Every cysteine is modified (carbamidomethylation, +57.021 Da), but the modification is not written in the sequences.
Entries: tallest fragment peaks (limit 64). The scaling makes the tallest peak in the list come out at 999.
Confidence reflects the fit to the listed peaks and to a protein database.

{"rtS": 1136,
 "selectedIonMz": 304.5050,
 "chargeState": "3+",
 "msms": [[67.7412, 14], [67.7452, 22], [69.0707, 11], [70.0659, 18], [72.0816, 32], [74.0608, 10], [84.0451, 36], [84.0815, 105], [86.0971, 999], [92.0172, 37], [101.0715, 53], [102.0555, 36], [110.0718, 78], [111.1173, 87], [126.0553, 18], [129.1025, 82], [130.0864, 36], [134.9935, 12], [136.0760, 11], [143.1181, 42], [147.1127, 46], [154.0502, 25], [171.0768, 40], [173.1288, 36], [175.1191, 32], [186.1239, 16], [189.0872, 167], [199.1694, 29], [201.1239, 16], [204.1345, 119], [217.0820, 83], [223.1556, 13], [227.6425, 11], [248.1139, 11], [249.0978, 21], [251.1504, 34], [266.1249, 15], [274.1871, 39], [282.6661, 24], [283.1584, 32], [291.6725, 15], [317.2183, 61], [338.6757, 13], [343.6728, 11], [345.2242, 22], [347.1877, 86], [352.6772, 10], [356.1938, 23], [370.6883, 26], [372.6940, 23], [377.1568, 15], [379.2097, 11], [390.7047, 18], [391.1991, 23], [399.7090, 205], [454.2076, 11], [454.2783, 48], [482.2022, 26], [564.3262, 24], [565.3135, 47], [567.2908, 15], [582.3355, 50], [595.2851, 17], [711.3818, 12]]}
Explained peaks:
147.1127,y(1) +K
74.0608,y(1)++
204.1345,y(2) +G
317.2183,y(3) +L
454.2783,y(4) +H
227.6425,y(4)++
582.3355,y(5) +Q
291.6725,y(5)++
711.3818,y(6) +E
356.1938,y(6)++
399.7090,y(7)++ +S
201.1239,b(2) +LS
595.2851,b(5) +EQH
129.1025,y(1)-H2O
130.0864,y(1)-NH3
186.1239,y(2)-H2O
565.3135,y(5)-NH3
283.1584,y(5)-NH3++
347.1877,y(6)-H2O++
390.7047,y(7)-H2O++
391.1991,y(7)-NH3++
173.1288,a(2)
567.2908,a(5)
189.0872,int(SE-CO)
217.0820,int(SE)
223.1556,int(HL-CO)
251.1504,int(HL)
266.1249,int(QH)
379.2097,int(QHL)
482.2022,int(SEQH)
84.0451,Imm-E-H2O
84.0815,Imm-K-NH3
86.0971,Imm-L/I
101.0715,Imm-Q
102.0555,Imm-E
110.0718,Imm-H
Likeliest peptide: LSEQHLGK
ID confidence: 99%
Not ruled out: none
Elemental formula: C39H66N12O13; Explained intensity: 80%; Backbone bonds with an ion: 7 of 7; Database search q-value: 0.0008; Protein: Unc-54 (WBGene00117763, A0A2A6B7G8); Protein positions: 555-562; Species: Pristionchus pacificus; Precursor neutral mass: 910.493 Da; Residues whose order the peaks leave open: none

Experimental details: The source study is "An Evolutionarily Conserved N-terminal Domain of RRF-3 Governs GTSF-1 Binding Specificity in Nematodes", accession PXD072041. The study's record names Caenorhabditis briggsae and Pristionchus pacificus. Conditions of this sample: material: whole animals (gravid adults); genotype: wild type; treatment: IgG control (rabbit IgG); time: adult; extract: immunoprecipitation. Digestion: trypsin. Instrument: Q Exactive Plus (fragmentation by HCD).